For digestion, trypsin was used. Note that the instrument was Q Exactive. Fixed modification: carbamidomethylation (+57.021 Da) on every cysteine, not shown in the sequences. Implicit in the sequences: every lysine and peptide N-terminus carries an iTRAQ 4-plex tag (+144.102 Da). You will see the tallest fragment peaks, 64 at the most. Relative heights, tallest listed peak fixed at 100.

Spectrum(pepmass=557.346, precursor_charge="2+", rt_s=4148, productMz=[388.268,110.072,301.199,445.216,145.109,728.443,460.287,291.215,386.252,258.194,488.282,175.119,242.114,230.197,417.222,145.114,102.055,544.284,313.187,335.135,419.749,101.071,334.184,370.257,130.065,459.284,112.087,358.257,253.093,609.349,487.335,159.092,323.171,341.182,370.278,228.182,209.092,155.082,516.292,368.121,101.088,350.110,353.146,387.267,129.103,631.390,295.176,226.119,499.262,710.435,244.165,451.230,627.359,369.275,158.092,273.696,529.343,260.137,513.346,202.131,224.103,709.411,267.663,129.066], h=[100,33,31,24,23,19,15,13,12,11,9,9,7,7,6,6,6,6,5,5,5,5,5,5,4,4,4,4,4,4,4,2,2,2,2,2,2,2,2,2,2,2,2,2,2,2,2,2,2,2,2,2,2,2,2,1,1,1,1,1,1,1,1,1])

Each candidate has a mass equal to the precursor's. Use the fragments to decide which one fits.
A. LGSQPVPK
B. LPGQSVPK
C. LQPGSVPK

LQPGSVPK, option C.

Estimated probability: 99%
Peak labels:
mz,ion
388.268,y2
145.109,cleaved tag
728.443,y6
291.215,y1
386.252,b2
258.194,b1
242.114,int(PGS)
230.197,a1
419.749,y7-H2O^2
101.071,immonium Q
370.257,y2-H2O
358.257,a2
609.349,b5-H2O
487.335,y3
341.182,int(PGSV)
155.082,int(PG)
631.390,y5
226.119,int(QP)
710.435,y6-H2O
627.359,b5
224.103,int(PGS-H2O)